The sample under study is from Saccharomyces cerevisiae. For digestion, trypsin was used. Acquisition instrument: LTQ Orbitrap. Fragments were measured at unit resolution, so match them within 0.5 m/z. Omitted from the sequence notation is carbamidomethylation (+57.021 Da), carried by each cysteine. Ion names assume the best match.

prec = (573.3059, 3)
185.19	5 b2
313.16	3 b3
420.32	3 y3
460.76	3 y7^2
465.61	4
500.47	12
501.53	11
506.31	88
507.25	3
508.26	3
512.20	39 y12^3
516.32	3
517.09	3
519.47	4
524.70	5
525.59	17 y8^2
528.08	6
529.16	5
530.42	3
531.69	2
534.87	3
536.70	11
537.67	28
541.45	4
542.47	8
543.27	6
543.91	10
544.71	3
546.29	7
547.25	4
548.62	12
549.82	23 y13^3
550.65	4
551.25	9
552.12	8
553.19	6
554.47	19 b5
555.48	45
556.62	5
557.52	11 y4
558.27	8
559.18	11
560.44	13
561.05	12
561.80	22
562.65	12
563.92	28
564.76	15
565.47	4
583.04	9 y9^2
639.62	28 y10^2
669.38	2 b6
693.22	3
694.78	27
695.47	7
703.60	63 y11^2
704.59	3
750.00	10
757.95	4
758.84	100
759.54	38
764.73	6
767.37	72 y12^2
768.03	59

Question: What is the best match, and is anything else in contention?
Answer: {"ALQQIDEHLLHWSK": "99%"}

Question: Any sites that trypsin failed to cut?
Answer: No missed sites.

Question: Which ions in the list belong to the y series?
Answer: y3, y4, y7, y8, y9, y10, y11, y12 and y13.

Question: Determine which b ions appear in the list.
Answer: b2, b3, b5 and b6.